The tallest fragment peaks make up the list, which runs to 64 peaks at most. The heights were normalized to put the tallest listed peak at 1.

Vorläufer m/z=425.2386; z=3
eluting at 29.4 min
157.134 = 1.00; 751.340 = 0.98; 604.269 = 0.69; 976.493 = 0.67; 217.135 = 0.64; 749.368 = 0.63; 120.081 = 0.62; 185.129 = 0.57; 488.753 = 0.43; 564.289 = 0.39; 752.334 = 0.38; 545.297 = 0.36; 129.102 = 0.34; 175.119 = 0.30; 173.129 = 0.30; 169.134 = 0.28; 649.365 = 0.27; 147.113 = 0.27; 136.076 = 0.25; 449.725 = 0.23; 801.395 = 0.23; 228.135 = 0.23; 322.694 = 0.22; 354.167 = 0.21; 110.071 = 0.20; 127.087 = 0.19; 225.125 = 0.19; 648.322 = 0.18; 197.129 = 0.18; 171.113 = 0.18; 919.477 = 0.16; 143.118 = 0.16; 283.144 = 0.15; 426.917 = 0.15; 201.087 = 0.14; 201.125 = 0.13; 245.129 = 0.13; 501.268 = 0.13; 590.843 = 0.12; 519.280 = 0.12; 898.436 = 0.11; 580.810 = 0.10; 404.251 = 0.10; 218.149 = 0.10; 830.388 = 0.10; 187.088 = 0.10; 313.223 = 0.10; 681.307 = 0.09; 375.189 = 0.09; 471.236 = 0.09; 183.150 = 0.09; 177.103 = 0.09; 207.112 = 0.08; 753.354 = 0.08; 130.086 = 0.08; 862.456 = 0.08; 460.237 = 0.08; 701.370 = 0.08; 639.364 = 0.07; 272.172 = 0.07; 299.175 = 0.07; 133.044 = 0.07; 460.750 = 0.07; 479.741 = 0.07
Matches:
- LALGGLTEDKEK | 0.99
Modified residues: none
Calculated monoisotopic mass: 1272.6925 Da
Precursor mass error: +1.1 ppm
Explained intensity: 38%
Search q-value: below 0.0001
Protein: Golgb1 protein (Golgb1, B2RWW2)
Organism: Mus musculus
Observed mass: 1272.694 Da
Peak assignments: a2 at 157.134; y9 at 976.493; y6 at 749.368; b2 at 185.129; y9(2+) at 488.753; y10(2+) at 545.297; y1-H2O at 129.102; y1 at 147.113; internal LGG at 228.135; y5 at 648.322; y8 at 919.477; y4-H2O at 501.268; y4 at 519.280; y11(2+) at 580.810; y3 at 404.251; y6(2+) at 375.189; y1-NH3 at 130.086; y7 at 862.456; y8(2+) at 460.237; y9-H2O(2+) at 479.741

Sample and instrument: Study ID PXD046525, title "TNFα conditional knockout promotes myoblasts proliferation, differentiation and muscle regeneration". Material from Mus musculus was analysed. Sample conditions: material: primary myoblasts; genotype: floxed control (Tnf flox); time: 2 days differentiation; extract: nuclear protein fraction. Proteins were proteolysed with trypsin. The mass spectrometer used was Orbitrap Exploris 480, with HCD as the fragmentation method.